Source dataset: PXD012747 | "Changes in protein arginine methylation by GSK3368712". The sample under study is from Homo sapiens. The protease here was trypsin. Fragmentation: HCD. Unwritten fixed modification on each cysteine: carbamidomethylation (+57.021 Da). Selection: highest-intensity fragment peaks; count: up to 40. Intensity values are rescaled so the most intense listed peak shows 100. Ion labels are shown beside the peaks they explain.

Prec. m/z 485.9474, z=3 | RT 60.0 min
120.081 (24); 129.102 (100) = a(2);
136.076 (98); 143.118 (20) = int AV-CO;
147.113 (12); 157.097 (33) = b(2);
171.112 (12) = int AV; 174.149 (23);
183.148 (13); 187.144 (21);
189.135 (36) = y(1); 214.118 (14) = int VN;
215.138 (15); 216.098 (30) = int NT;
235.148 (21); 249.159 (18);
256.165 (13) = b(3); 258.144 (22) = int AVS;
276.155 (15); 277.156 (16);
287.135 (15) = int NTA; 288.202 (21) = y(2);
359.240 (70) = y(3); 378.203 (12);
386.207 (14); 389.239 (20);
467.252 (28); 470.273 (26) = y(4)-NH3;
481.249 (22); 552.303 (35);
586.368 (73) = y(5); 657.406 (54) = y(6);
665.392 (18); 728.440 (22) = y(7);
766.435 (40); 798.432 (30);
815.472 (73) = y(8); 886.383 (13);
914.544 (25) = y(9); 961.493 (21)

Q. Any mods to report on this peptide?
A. Yes, methylation on R15.

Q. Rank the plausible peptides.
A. GVVNTAVSAAVQAVR(+14.02)
P(correct): 0.99

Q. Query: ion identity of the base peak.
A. m/z 129.102 is due to a(2), that is, the first 2 residues (GV), charge 1+, minus CO.

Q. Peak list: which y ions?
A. y1, y2, y3, y5, y6, y7, y8 and y9.